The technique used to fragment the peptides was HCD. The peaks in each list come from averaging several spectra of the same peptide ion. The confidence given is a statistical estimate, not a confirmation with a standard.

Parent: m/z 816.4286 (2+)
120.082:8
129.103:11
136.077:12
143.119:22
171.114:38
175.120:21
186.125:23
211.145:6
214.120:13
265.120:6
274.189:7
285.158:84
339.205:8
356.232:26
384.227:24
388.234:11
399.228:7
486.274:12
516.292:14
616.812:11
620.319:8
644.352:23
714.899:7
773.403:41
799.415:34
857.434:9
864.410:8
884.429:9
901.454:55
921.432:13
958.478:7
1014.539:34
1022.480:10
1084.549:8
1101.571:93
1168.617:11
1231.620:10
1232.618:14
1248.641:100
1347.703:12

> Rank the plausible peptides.
GLNVFSLQEQQNVR - high

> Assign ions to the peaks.
y10 1248.641; y9 1101.571; b3 285.158; y7 901.454; b2 171.114; y8 1014.539; a4 356.232; b4 384.227; internal NV-CO 186.125; y5 644.352; a2 143.119; y1 175.120; y10-NH3 isotope 1232.618; y4 516.292; internal NV 214.120; y11 1347.703; y3 388.234; y10-NH3 1231.620; y7-NH3 884.429; imm. F 120.082; y9-NH3 1084.549; y2 274.189

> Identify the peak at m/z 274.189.
The ion y2 accounts for m/z 274.189: the last 2 residues (VR), charge 1+.

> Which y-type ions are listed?
y1, y2, y3, y4, y5, y7, y8, y9, y10 and y11.